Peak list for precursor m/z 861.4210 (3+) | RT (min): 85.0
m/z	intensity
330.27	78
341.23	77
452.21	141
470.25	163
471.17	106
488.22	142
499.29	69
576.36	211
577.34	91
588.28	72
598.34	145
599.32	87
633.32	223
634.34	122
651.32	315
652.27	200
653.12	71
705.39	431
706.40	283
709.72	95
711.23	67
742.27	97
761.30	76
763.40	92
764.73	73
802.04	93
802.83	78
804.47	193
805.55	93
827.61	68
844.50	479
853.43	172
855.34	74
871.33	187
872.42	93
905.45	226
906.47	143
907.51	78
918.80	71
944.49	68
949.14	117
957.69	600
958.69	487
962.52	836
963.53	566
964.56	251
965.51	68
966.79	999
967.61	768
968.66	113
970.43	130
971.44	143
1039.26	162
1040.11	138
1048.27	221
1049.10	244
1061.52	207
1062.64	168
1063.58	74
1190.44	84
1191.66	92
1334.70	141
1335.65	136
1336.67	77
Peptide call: SLESAYPEGSQVGSEVGTVEGSTALK - confident
Mods: none
Formula: C109H176N28O44
Precursor mass error: +0.6 ppm
Explained intensity: 57%
Bonds covered: 12 of 25
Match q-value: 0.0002
Protein: Transcription termination factor 1 (TTF1, Q15361)
Protein positions: 352-377
Species: Homo sapiens
Peptide ends: one end was not made by the enzyme
Order not fixed by the main ion series: S1-L2, S4-A5, P7-E8, G9-V12, G13-E15, G21-K26
Annotation:
- b3+, 330.27
- b5-H2O+, 470.25
- b5+, 488.22
- y6+, 576.36
- y6+ isotope, 577.34
- b6-H2O+, 633.32
- b6-H2O+ isotope, 634.34
- b6+, 651.32
- y7+, 705.39
- b15++, 761.30
- b16-H2O++, 802.04
- y8+, 804.47
- y8+ isotope, 805.55
- y18-H2O++, 844.50
- y18++, 853.43
- y9+, 905.45
- y10-H2O+, 944.49
- y20-H2O++, 957.69
- y10+, 962.52
- y10+ isotope, 963.53
- y20++, 966.79
- y21++, 1048.27
- y11+, 1061.52
- y11+ isotope, 1062.64
- y24++, 1191.66
- y14+, 1334.70
- y14+ isotope, 1335.65

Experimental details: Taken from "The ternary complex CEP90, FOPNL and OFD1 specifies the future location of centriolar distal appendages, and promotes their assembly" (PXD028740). Sampled organism(s): Homo sapiens. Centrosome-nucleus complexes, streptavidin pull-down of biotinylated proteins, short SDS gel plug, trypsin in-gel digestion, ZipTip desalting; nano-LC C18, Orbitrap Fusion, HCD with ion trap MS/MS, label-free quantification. Conditions of this sample: strain: HEK293 Flp-In T-REx; material: centrosome-nucleus complexes; extract: streptavidin pull-down (BioID). enzyme=trypsin. Acquisition: CID on Orbitrap Fusion. MS2 resolution: low (0.5 m/z tolerance).